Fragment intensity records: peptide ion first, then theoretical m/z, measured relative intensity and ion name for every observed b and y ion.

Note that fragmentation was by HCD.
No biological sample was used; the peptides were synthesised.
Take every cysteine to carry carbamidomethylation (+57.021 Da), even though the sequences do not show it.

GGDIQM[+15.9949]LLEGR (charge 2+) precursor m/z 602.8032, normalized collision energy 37
115.050	15	b2
175.119	19	y1
230.077	100	b3
232.140	94	y2
343.161	19	b4
361.183	63	y3
431.726	2	y7^2
471.220	3	b5
474.267	67	y4
587.351	72	y5
618.255	3	b6
734.387	38	y6
844.423	4	b8
862.445	27	y7
975.529	2	y8

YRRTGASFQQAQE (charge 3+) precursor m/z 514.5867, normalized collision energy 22
148.060	25	y1
276.119	14	y2
347.156	3	y3
470.243	6	b8^2
534.273	30	b9^2
598.302	70	b10^2
633.821	100	b11^2
689.845	1	y12^2
697.850	65	b12^2

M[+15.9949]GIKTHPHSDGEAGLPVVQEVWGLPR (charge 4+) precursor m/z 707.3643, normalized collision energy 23
272.172	33	y2
442.277	33	y4
628.357	44	y5
640.362	11	y11^2
700.677	33	b20^3
717.825	22	b14^2
727.425	22	y6
774.367	100	b15^2
856.468	22	y7
872.428	67	b17^2
921.962	22	b18^2
984.526	22	y8

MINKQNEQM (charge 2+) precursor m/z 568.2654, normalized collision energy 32
150.058	50	y1
245.132	70	b2
278.117	23	y2
359.175	19	b3
429.711	16	b7^2
487.270	9	b4
521.202	5	y4
615.328	22	b5
649.261	9	y5
729.371	20	b6
777.356	27	y6
858.414	34	b7
891.399	100	y7
986.472	4	b8
1004.483	16	y8

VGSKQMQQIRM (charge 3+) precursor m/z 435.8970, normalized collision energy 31
150.058	14	y1
157.097	14	b2
306.159	21	y2
380.195	3	b7^2
403.704	5	y6^2
419.243	26	y3
500.283	9	b5
500.766	4	b9^2
531.781	28	y8^2
547.302	42	y4
575.297	27	y9^2
603.808	100	y10^2
631.323	5	b6
675.361	35	y5
806.401	37	y6
934.460	43	y7

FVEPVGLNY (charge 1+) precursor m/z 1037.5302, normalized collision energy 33
182.081	3	y1
247.144	58	b2
296.124	34	y2
376.187	33	b3
409.208	5	y3
466.230	8	y4
473.239	17	b4
565.298	8	y5
572.308	7	b5
629.329	11	b6
662.351	100	y6
742.413	11	b7
791.393	5	y7
856.456	1	b8

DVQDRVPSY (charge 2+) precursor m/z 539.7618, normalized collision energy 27
182.081	30	y1
215.103	29	b2
269.113	8	y2
307.648	2	b5^2
343.161	3	b3
357.182	3	b6^2
366.166	72	y3
405.709	5	b7^2
432.714	27	y7^2
449.225	4	b8^2
458.188	2	b4
465.234	4	y4
614.289	24	b5
621.336	8	y5
713.358	98	b6
736.362	49	y6
864.421	100	y7
897.442	29	b8

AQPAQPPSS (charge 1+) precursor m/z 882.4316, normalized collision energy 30
290.135	10	y3
297.156	21	b3
368.193	8	b4
387.187	100	y4
496.251	11	b5
515.246	1	y5
593.304	3	b6
683.336	7	y7
777.389	1	b8

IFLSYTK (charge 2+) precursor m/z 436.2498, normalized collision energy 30
147.113	11	y1
248.160	31	y2
261.160	30	b2
411.224	18	y3
498.256	40	y4
611.340	100	y5
758.408	77	y6

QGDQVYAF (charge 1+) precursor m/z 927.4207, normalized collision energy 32
186.087	5	b2
237.123	6	y2
301.114	100	b3
400.187	32	y3
429.173	51	b4
528.241	27	b5
691.305	8	b6
762.342	5	b7

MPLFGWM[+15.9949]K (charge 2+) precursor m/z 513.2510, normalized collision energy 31
147.113	6	y1
229.101	11	b2
294.148	11	y2
342.185	29	b3
399.204	3	y6^2
447.731	100	y7^2
480.228	6	y3
489.253	8	b4
537.249	34	y4
684.317	76	y5
732.354	2	b6
797.401	48	y6
894.454	63	y7

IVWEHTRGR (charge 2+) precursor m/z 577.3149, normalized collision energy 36
175.119	60	y1
213.160	34	b2
232.140	9	y2
313.678	77	y5^2
471.239	100	y7^2
520.773	52	y8^2
626.348	31	y5
755.391	14	y6
941.470	49	y7